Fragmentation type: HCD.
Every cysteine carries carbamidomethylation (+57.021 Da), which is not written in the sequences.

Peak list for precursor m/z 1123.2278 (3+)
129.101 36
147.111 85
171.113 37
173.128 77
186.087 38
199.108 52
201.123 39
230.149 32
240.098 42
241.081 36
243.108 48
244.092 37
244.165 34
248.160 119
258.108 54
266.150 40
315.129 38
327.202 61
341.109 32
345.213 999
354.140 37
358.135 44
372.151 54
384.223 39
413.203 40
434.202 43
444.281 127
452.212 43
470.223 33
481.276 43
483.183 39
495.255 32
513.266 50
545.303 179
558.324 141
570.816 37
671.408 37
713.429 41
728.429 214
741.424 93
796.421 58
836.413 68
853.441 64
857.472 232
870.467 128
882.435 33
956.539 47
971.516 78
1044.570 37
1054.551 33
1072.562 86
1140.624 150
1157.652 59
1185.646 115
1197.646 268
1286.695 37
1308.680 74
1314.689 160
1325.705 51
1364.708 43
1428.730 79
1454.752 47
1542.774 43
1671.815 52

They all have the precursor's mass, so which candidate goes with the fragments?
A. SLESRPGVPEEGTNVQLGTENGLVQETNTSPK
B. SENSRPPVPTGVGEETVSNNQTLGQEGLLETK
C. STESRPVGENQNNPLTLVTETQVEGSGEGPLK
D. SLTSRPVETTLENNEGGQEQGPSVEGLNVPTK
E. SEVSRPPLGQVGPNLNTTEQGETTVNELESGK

Choice D (SLTSRPVETTLENNEGGQEQGPSVEGLNVPTK).

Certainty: confident, 99%
Interpreted peaks: {"129.10": "y1-H2O", "147.11": "y1", "171.11": "int GL", "173.13": "a2", "186.09": "int GQ", "199.11": "int PT", "201.12": "b2", "230.15": "y2-H2O", "240.10": "int QE-H2O", "243.11": "int GGQ", "244.09": "int EN", "248.16": "y2", "258.11": "int QE", "315.13": "int GQE", "327.20": "y3-H2O", "345.21": "y3", "358.14": "int ENN", "372.15": "int EGGQ", "384.22": "int GLNV", "413.20": "int PSVE", "444.28": "y4", "470.22": "int PSVEG", "545.30": "b5", "558.32": "y5", "570.82": "y11 2+", "671.41": "y6", "713.43": "a7", "728.43": "y7", "741.42": "b7", "836.41": "b15 2+", "853.44": "b8-NH3", "857.47": "y8", "870.47": "b8", "956.54": "y9", "971.52": "b9", "1044.57": "a10", "1054.55": "b10-H2O", "1072.56": "b10", "1140.62": "y11", "1157.65": "a11", "1185.65": "b11", "1197.65": "y12", "1286.70": "a12", "1308.68": "y13-NH3", "1314.69": "b12", "1325.71": "y13", "1428.73": "b13", "1454.75": "y14", "1542.77": "b14", "1671.82": "b15"}